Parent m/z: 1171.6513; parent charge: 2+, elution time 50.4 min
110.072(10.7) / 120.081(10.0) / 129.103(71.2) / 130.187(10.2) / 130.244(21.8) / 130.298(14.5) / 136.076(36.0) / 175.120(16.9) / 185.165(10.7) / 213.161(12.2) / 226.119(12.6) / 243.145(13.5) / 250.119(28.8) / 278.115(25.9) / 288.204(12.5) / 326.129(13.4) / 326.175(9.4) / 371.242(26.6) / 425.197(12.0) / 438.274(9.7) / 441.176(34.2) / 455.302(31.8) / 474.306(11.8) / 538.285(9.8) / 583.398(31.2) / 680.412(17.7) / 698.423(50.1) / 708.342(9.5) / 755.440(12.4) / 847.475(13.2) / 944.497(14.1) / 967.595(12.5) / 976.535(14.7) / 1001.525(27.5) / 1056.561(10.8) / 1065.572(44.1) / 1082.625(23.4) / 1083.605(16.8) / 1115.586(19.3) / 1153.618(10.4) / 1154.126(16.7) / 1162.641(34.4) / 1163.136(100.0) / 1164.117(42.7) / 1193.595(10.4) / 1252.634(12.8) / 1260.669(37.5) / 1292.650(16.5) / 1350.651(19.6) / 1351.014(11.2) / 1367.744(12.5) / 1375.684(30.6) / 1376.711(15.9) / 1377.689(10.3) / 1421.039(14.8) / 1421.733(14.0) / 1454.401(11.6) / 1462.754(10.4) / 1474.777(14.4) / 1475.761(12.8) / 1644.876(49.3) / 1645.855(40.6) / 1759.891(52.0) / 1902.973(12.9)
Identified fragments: y1 +R at 175.120; y2 +L at 288.204; y4 +SV at 474.306; y7 +ELM at 847.475; y11 at 1260.669; y12 +D at 1375.684; y13 +V at 1474.777; y15 +GL at 1644.876; y16 +N(+0.98) at 1759.891; y17(2+) +K at 944.497; y18(2+) +N at 1001.525; y19(2+) +K at 1065.572; b2 +IV at 213.161; b4 +KN at 455.302; b5 +K at 583.398; b6 +N(+0.98) at 698.423; b7 +G at 755.440; b9 +LV at 967.595; b10 +D at 1082.625; y19-H2O(2+) at 1056.561; b4-NH3 at 438.274; b6-H2O at 680.412; a2 at 185.165; precursor-H2O(2+) at 1162.641; precursor-NH3(2+) at 1163.136; KN internal at 243.145; KNK internal at 371.242
Peptide matches:
1) IVKNKN(+0.98)GLVDNAVEELMSVLR (almost certain)
Modified residues: deamidation on N6; Formula: C101H176N28O33S; Calculated monoisotopic mass: 2341.2675 Da; Intensity explained: 52%; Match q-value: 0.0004; Measured neutral mass: 2341.288 Da

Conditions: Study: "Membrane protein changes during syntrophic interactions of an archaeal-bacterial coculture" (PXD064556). The study covers Nitratidesulfovibrio vulgaris str. Hildenborough and Methanococcus maripaludis S2. Conditions of this sample: treatment: monoculture; material: whole cells; medium: CCMA medium, anaerobic, 37 °C; time: stationary phase. The protease here was trypsin. Data were collected with HCD fragmentation on Orbitrap Exploris 480.